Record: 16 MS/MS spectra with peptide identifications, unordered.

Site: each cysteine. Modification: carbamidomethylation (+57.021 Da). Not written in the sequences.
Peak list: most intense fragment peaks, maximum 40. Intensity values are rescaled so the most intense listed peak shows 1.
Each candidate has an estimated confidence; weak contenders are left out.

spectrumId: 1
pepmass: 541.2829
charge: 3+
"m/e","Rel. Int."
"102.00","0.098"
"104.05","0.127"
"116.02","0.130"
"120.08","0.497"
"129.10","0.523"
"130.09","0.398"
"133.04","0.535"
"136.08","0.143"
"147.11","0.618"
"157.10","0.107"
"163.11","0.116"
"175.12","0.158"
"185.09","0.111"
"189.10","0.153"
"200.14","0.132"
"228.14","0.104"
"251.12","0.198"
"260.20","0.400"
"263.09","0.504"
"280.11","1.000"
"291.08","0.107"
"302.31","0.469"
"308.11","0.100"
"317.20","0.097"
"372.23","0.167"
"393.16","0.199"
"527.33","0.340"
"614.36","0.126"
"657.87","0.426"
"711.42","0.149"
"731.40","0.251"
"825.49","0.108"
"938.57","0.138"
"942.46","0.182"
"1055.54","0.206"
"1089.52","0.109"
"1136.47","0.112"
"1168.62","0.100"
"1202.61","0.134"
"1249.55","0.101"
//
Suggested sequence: CFDDLRAEELLLK, probability 0.99
Error: +5.4 ppm
Organism: Bos taurus
Measured neutral mass: 1620.827 Da
Annotated peaks: a2 280.11; y1 147.11; a1 133.04; y1-H2O 129.10; immonium F 120.08; y11^2+ 657.87; y2 260.20; y1-NH3 130.09; y12^2+ 731.40; b9 1136.47; b10 1249.55; b2 308.11

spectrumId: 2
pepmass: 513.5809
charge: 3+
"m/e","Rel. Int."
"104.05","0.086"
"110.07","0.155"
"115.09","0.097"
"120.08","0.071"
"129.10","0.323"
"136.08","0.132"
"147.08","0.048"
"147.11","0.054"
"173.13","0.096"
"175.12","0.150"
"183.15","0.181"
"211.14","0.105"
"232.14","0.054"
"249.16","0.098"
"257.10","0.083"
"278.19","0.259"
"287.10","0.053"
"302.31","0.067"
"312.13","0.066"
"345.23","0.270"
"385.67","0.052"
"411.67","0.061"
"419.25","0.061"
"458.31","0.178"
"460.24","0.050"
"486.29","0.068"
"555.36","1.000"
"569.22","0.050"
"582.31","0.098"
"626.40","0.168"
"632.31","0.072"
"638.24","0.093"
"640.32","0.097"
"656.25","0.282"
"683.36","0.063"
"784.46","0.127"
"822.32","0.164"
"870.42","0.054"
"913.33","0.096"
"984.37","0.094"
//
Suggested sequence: SSHPCSPCAPIIGR, probability 0.99
Error: +5.1 ppm
Organism: Bos taurus
Measured neutral mass: 1537.721 Da
Annotated peaks: y5 555.36; b6 656.25; y3 345.23; y5^2+ 278.19; internal PI-CO 183.15; y4 458.31; y6 626.40; immonium H 110.07; y1 175.12; internal PI 211.14; b8 913.33; b9 984.37; b6-H2O 638.24; b3 312.13; y2 232.14; b5 569.22; a2 147.08

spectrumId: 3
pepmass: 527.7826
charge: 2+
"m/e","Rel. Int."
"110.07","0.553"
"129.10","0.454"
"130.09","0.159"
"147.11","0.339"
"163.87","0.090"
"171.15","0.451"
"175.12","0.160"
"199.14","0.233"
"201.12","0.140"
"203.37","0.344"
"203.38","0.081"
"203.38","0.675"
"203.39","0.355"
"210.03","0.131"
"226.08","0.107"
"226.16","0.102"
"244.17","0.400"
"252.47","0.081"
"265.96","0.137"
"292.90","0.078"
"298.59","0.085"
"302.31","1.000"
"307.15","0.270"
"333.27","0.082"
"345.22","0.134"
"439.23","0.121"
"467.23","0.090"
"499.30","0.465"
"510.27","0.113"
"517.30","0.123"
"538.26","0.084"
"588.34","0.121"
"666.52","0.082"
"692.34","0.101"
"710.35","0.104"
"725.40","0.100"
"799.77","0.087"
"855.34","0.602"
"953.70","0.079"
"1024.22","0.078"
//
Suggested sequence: LSEHATAPTK, probability 0.98
Error: +4.9 ppm
Measured neutral mass: 1053.551 Da
Annotated peaks: immonium H 110.07; y1-H2O 129.10; y1 147.11; y1-NH3 130.09; b2 201.12; y3 345.22; y5 517.30; y6 588.34; a4 439.23; a5 510.27; b7 710.35; b7-H2O 692.34; y7 725.40; b4 467.23; b5 538.26

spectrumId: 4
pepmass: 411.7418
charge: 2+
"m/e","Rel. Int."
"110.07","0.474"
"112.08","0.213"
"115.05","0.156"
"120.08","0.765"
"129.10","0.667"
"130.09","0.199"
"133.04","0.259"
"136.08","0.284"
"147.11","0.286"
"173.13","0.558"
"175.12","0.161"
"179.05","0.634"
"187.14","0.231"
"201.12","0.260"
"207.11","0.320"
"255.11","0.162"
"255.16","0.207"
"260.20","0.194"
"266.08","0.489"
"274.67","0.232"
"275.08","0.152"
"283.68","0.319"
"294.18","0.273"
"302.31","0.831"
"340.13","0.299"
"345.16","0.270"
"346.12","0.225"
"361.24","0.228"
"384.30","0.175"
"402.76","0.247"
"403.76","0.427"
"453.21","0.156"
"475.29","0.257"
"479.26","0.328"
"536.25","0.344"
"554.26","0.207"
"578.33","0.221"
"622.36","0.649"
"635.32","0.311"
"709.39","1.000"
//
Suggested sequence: LSFSQLK, probability 0.95
Error: +5.3 ppm
Measured neutral mass: 821.469 Da
Annotated peaks: y6 709.39; immonium F 120.08; y1-H2O 129.10; y5 622.36; a2 173.13; y1 147.11; b2 201.12; y4 475.29; y1-NH3 130.09; y2 260.20

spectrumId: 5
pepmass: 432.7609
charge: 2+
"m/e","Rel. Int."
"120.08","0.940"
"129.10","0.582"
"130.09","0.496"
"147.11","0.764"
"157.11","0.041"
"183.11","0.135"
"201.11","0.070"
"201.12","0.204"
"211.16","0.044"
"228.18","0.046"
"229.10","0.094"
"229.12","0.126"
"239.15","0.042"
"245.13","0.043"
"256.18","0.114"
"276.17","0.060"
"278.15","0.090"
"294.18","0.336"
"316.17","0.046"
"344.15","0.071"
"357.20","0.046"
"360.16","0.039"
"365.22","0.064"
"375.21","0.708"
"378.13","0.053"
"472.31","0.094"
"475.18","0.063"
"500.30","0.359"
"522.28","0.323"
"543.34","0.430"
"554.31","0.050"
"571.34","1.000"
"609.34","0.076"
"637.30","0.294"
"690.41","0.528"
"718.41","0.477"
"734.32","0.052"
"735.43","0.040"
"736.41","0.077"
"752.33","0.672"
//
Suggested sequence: RVPFAFK, probability 0.99
Error: +6.3 ppm
Organism: Bos taurus
Measured neutral mass: 863.507 Da
Annotated peaks: b5 571.34; immonium F 120.08; y1 147.11; y1-H2O 129.10; a6 690.41; y1-NH3 130.09; b6 718.41; a5 543.34; b4 500.30; y2 294.18; b2 256.18; a4 472.31; y5 609.34; y3 365.22; y2-H2O 276.17; b5-NH3 554.31; a2 228.18; internal PFA 316.17; internal PF 245.13; b2-NH3 239.15

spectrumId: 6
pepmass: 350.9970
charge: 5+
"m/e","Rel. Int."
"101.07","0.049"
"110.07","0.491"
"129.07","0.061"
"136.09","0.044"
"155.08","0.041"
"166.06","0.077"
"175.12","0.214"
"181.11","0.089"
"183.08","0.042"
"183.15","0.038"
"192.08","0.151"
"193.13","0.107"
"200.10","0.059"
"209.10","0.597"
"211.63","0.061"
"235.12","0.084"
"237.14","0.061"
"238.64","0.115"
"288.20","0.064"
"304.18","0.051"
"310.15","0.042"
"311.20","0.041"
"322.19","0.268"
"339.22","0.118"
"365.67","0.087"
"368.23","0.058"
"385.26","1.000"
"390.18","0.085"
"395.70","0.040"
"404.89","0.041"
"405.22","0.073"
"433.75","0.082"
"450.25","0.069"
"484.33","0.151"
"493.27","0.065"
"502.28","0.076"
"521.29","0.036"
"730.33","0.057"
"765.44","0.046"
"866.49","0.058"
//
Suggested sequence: AHLQAQVHTGSHVPLR, probability 0.99
Error: +5.7 ppm
Organism: Bos taurus
Measured neutral mass: 1749.949 Da
Annotated peaks: y3 385.26; b2 209.10; immonium H 110.07; b3 322.19; y1 175.12; y4 484.33; y3^2+ 193.13; a2 181.11; y8^2+ 433.75; y9^2+ 502.28; b4 450.25; y9-H2O^2+ 493.27; y2 288.20; internal VH 237.14; internal QA 200.10; y3-NH3 368.23; y8 866.49; b3-H2O 304.18; immonium Q 101.07; y7 765.44; y5^2+ 311.20; b5 521.29

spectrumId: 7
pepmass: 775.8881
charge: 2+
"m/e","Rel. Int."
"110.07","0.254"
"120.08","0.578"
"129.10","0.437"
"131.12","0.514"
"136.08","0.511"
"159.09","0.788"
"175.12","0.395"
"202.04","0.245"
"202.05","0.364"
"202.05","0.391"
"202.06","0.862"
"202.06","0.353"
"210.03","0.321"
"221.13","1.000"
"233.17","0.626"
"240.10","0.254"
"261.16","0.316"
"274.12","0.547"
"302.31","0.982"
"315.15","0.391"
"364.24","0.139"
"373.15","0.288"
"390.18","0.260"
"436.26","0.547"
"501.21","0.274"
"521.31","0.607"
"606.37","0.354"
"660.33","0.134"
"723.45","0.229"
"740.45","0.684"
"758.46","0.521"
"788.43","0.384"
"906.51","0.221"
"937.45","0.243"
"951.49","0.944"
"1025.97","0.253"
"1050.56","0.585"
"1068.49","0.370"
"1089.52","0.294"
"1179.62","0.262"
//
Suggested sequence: ADWQVYKEEINR, probability 0.99
Error: +5.9 ppm
Organism: Bos taurus
Measured neutral mass: 1549.762 Da
Annotated peaks: y7 951.49; immonium W 159.09; y8 1050.56; immonium Y 136.08; y1 175.12; y6 788.43; b3 373.15; b4 501.21; y5 660.33

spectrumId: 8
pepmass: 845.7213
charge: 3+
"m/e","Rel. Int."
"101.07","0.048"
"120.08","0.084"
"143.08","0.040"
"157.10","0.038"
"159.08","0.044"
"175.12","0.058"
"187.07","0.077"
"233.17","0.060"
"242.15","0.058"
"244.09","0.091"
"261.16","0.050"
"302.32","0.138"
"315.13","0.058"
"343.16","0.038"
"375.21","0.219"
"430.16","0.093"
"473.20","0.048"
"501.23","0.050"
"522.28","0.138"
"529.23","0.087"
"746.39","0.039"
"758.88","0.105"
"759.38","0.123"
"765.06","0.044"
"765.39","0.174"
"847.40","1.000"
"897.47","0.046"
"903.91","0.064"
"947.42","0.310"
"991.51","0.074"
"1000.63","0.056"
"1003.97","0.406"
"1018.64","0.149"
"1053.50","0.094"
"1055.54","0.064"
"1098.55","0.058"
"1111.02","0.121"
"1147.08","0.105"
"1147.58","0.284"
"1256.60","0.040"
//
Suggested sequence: GEQDVISDGEQVLECSQEGSGRR, probability 0.90
Error: +4.6 ppm
Organism: Bos taurus
Measured neutral mass: 2534.142 Da
Annotated peaks: y18^2+ 1003.97; y17^2+ 947.42; y20^2+ 1111.02; y19^2+ 1053.50; b4 430.16; b5 529.23; b2 187.07; y16^2+ 903.91; y1 175.12; b3 315.13; a5 501.23; immonium Q 101.07; a2 159.08; internal QDV 343.16

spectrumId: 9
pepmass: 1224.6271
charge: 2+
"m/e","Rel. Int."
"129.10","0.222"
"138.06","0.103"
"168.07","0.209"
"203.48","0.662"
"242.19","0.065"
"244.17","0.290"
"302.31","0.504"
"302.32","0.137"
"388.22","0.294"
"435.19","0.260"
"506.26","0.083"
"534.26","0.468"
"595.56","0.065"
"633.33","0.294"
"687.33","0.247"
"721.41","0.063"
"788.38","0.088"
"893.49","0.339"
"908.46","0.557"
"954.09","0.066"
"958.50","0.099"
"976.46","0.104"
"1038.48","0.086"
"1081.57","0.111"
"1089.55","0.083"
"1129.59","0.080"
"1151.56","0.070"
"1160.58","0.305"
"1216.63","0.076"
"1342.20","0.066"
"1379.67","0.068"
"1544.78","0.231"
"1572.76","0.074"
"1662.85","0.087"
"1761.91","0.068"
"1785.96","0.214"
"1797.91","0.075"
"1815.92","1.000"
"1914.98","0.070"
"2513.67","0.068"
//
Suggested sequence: ATDFVVPGPGKVEISYTPSDGSPK, probability 0.90
Error: +7.2 ppm
Organism: Bos taurus
Measured neutral mass: 2447.240 Da
Annotated peaks: y18 1815.92; y18^2+ 908.46; b5 534.26; b6 633.33; y4 388.22; y2 244.17; b4 435.19; y7 687.33; y1-H2O 129.10; y8 788.38; y10 1038.48; a5 506.26; y18-H2O 1797.91; y11 1151.56; y19 1914.98; y13 1379.67; b17 1761.91

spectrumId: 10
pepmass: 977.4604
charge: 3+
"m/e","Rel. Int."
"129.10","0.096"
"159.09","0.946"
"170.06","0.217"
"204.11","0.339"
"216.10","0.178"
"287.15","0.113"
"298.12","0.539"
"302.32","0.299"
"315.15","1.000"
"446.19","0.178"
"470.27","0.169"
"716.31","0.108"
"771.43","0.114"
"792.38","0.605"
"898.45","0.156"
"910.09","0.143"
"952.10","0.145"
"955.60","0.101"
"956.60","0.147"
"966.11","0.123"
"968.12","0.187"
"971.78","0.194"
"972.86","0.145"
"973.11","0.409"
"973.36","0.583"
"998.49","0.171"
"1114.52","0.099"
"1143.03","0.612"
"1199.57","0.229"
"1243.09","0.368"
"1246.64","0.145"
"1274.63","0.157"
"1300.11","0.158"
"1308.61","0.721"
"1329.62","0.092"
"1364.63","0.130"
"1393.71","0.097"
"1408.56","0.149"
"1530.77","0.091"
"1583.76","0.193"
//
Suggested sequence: WQMSLGTSEDHQHFTCTIWRPQGK, probability 0.90
Error: +7.0 ppm
Organism: Bos taurus
Measured neutral mass: 2929.359 Da
Annotated peaks: b2 315.15; immonium W 159.09; y22^2+ 1308.61; y19^2+ 1143.03; b2-NH3 298.12; y21^2+ 1243.09; y20^2+ 1199.57; prec-NH3^3+ 971.78; b3 446.19; y14^2+ 898.45; y10 1246.64; y6 771.43; a2 287.15; y18^2+ 1114.52; y11 1393.71; y1-H2O 129.10; y12 1530.77

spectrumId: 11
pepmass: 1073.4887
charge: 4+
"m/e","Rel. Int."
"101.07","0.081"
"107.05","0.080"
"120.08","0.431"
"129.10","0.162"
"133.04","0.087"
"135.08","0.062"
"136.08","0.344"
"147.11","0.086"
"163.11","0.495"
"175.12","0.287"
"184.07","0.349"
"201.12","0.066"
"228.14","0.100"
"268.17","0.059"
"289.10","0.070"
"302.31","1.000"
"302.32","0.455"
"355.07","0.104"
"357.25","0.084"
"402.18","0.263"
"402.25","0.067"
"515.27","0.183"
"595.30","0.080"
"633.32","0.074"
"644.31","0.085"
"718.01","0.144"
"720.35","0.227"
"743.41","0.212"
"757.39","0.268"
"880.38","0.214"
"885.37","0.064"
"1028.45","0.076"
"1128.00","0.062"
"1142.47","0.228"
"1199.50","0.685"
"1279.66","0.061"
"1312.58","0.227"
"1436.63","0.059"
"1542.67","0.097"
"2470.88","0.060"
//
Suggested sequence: ICQLLEPLGFQCTFIDDFDCYLTEIGDFCSCANIR, probability 0.90
Error: +8.9 ppm
Organism: Bos taurus
Measured neutral mass: 4289.926 Da
Annotated peaks: y10 1199.50; immonium F 120.08; immonium Y 136.08; y1 175.12; b6 757.39; b3 402.18; y9 1142.47; y6 720.35; y11 1312.58; y7 880.38; b4 515.27; internal NI 228.14; y13 1542.67; immonium C(cam) 133.04; immonium Q 101.07; y5 633.32; internal CQ 289.10; y3 402.25; internal PLG 268.17

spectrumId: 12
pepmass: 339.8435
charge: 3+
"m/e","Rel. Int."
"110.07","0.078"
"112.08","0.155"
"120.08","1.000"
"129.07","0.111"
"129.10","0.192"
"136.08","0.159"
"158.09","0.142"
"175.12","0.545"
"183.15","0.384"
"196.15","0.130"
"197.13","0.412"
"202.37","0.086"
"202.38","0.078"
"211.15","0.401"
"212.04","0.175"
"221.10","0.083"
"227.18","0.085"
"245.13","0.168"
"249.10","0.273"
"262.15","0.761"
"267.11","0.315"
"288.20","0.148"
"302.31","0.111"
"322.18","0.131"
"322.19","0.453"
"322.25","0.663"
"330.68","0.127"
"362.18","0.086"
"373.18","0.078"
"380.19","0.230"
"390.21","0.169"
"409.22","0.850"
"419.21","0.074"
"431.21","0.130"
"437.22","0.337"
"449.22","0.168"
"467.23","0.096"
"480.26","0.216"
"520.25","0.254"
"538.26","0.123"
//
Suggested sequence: EHLSAAFSR, probability 0.99
Error: +4.6 ppm
Organism: Bos taurus
Measured neutral mass: 1016.509 Da
Annotated peaks: immonium F 120.08; y3 409.22; y2 262.15; y1 175.12; b2 267.11; b2-H2O 249.10; b5-H2O 520.25; b3 380.19; y4 480.26; b4-H2O 449.22; y2-NH3 245.13; y1-NH3 158.09; b5 538.26; b4 467.23; b3-H2O 362.18; immonium H 110.07

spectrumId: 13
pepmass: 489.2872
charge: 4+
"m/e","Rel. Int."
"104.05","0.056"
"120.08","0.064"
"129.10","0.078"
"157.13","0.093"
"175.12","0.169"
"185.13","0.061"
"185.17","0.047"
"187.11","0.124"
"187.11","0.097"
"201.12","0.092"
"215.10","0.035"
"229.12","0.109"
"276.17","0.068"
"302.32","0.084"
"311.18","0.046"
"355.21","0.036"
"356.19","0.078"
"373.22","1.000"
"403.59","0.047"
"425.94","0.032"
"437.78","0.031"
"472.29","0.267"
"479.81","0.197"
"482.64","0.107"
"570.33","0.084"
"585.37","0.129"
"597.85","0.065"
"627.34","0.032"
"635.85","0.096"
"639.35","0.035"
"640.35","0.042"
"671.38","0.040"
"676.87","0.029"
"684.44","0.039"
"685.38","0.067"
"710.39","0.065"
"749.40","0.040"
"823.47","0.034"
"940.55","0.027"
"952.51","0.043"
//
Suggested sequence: LDLKKDNIQAMVIVPTR, probability 0.99
Error: +5.9 ppm
Organism: Bos taurus
Measured neutral mass: 1953.120 Da
Annotated peaks: y3 373.22; y4 472.29; y1 175.12; y5 585.37; b2 229.12; y3^2+ 187.11; b11^2+ 635.85; a2 201.12; b10^2+ 570.33; y3-NH3 356.19; y2 276.17; b12^2+ 685.38; immonium M 104.05; y6 684.44; y3-H2O 355.21; b11-NH3^2+ 627.34; b12-NH3^2+ 676.87; b8 940.55

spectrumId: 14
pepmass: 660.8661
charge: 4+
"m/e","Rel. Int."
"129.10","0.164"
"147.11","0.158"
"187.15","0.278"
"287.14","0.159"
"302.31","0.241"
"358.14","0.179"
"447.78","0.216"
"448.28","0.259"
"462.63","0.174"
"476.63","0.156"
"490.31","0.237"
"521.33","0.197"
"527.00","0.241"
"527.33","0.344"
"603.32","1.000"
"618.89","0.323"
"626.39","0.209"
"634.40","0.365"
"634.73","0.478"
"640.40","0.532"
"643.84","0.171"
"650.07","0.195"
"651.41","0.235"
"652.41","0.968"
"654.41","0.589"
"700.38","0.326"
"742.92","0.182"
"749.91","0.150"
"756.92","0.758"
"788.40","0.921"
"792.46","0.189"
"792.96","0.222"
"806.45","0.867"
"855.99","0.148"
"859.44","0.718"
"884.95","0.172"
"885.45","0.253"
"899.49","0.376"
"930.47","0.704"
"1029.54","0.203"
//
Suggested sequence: TANLKEEISKGDILVVAAGQPEMVK, probability 0.90
Error: +5.6 ppm
Organism: Bos taurus
Measured neutral mass: 2639.435 Da
Annotated peaks: y5 603.32; y7 788.40; b15^2+ 806.45; b14^2+ 756.92; y8 859.44; y9 930.47; b8 899.49; b13^2+ 700.38; y10 1029.54; internal PEM 358.14; b12^2+ 643.84; y1-H2O 129.10; b3 287.14; y1 147.11; b16^2+ 855.99

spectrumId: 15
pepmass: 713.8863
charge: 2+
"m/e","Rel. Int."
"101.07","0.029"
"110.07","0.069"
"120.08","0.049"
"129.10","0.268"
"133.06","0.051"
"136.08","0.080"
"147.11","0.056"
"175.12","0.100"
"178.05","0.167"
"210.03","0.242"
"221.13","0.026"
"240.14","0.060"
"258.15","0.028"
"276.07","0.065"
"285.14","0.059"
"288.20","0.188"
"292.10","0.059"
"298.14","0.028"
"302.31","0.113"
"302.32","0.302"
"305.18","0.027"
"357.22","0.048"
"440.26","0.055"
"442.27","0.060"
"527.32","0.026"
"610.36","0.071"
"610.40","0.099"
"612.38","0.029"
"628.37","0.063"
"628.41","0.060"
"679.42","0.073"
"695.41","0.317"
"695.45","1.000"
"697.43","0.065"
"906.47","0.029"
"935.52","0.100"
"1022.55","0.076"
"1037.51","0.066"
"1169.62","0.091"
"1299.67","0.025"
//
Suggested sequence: KEFSPYGVITSAK, probability 0.90
Error: +5.4 ppm
Organism: Bos taurus
Measured neutral mass: 1425.758 Da
Annotated peaks: y1-H2O 129.10; y9 935.52; y11 1169.62; immonium Y 136.08; y10 1022.55; b2-H2O 240.14; y1 147.11; immonium F 120.08; b2 258.15; y3 305.18

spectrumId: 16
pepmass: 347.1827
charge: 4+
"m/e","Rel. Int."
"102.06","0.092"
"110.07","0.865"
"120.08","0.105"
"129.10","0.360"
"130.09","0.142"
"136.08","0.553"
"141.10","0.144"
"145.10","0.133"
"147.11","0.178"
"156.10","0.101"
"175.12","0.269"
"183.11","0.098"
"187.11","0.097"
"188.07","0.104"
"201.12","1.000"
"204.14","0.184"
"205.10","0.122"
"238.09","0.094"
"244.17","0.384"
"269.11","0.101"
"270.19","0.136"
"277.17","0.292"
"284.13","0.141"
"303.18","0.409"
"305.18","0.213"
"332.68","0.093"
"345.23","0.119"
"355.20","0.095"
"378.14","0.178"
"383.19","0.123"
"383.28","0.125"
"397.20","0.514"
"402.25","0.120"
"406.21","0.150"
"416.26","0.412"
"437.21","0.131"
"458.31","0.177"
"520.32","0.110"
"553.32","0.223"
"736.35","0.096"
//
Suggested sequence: KGDVLHMHYTGK, probability 0.90
Error: +6.9 ppm
Organism: Bos taurus
Measured neutral mass: 1384.702 Da
Annotated peaks: immonium H 110.07; immonium Y 136.08; y1-H2O 129.10; y3 305.18; y2 204.14; y1 147.11; y1-NH3 130.09; b3-NH3 284.13; y7^2+ 437.21; b4-NH3 383.19; y2-NH3 187.11; y6 736.35

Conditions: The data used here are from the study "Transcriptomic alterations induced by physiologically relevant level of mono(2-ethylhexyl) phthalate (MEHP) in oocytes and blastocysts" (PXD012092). The sample comes from Bos taurus. Proteins were digested with trypsin. Acquisition was done on Q Exactive.